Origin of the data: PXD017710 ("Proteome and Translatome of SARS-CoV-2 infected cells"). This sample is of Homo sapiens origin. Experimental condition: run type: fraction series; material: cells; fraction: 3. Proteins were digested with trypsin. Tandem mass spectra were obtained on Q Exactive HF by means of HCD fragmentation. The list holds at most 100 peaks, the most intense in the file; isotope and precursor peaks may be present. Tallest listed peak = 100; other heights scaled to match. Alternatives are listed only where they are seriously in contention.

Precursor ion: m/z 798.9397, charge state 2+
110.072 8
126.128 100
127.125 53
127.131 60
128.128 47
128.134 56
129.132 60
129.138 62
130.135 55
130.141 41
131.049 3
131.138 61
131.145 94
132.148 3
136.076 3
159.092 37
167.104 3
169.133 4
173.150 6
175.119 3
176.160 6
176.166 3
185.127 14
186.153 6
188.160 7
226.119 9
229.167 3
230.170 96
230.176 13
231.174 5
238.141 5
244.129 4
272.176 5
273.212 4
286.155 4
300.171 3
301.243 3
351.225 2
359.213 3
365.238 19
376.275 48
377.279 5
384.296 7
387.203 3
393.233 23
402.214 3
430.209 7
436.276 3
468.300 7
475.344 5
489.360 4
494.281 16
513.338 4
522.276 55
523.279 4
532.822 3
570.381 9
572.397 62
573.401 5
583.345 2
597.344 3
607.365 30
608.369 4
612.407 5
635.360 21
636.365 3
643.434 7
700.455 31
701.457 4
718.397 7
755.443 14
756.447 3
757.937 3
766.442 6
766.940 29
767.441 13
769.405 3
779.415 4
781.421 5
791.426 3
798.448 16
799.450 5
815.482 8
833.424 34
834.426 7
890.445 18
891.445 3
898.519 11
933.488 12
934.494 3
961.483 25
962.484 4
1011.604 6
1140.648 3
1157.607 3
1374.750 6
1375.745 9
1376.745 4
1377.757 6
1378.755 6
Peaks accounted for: 376.275 y1 +K(tmt); 475.344 y2 +V; 572.397 y3 +P; 643.434 y4 +A; 700.455 y5 +G; 815.482 y6 +D; 393.233 b1 +(tmt)-Y; 522.276 b2 +E; 635.360 b3 +I; 898.519 y7-CH4SO; 1011.604 y8-CH4SO; 1140.648 y9-CH4SO; 718.397 b4-CH4SO; 833.424 b5-CH4SO; 890.445 b6-CH4SO; 961.483 b7-CH4SO; 1157.607 b9-CH4SO; 365.238 a1; 494.281 a2; 607.365 a3; 766.940 parent-CH4SO^2; 226.119 GAP internal; 136.076 Y immonium; 230.170 whole tag; 126.128 reporter; 127.125 reporter; 127.131 reporter; 128.128 reporter; 128.134 reporter; 129.132 reporter; 129.138 reporter; 130.135 reporter; 130.141 reporter; 131.138 reporter; 131.145 reporter; 132.148 reporter isotope; 231.174 whole tag isotope; 377.279 y1 isotope; 523.279 b2 isotope; 573.401 y3 isotope; 608.369 a3 isotope; 636.365 b3 isotope; 701.457 y5 isotope; 767.441 parent-CH4SO^2 isotope; 834.426 b5-CH4SO isotope; 891.445 b6-CH4SO isotope; 962.484 b7-CH4SO isotope
Sequence: (tmt)-YEIM(ox)DGAPVK(tmt)
Conf.: 0.99
Other candidates: none
Modified residues: a TMT 6/10/11-plex tag on the N-terminus, oxidation on M4 and a TMT 6/10/11-plex tag on K10
Error: +0.9 ppm
Share of listed intensity explained: 81%
Bonds covered: 9 of 9
Protein: Vacuolar protein sorting-associated protein 26A (VPS26A, O75436)
Residues: 233-242
Protein's organism: Homo sapiens
Measured neutral mass: 1595.865 Da
Residues the ladder does not order: none